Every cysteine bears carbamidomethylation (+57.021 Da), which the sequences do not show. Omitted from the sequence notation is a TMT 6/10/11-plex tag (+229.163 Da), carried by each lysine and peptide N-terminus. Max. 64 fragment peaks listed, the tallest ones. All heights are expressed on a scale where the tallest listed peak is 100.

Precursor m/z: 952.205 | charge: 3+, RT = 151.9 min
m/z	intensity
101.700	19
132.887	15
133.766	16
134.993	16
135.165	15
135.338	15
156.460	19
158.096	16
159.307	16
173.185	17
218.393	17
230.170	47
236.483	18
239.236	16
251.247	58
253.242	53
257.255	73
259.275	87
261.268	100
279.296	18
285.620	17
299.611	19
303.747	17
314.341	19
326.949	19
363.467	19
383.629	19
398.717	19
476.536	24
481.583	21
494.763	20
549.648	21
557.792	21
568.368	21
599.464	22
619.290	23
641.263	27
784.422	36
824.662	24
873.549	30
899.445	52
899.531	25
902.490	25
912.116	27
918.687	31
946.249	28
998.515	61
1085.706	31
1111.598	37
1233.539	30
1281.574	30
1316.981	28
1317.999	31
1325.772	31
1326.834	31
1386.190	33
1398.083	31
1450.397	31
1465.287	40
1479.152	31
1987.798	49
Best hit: KTGQLVSLSEQNLVDCTFK
Est. probability: 90%
Modifications: only the fixed ones; Formula: C117[13C]12H215N28[15N]3O38S; Theoretical neutral mass: 2853.5879 Da; Explained intensity: 16%; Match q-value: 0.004; Neutral mass: 2853.593 Da; Order not shown by the fragments: K1-Q4, L5-V6, S7-N12, C16-K19
Assignments: cleaved tag = 230.170, y4 = 784.422, b4 = 873.549, y5 = 899.445, y6 = 998.515, b6 = 1085.706, y7 = 1111.598

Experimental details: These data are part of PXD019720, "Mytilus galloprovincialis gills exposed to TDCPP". The sample material stems from Mytilus galloprovincialis. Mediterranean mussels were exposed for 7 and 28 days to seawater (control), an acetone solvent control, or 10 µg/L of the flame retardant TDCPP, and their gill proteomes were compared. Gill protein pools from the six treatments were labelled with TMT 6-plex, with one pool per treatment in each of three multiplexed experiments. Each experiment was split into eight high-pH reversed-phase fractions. The sample: run type: fraction series; material: gills; mixed conditions: control, solvent control (acetone) and TDCPP 10 µg/L at 7 and 28 days; extract: high pH reversed-phase peptide fraction; fraction: fraction 6. Peptides were produced with trypsin as the protease. Run on LTQ Orbitrap Elite.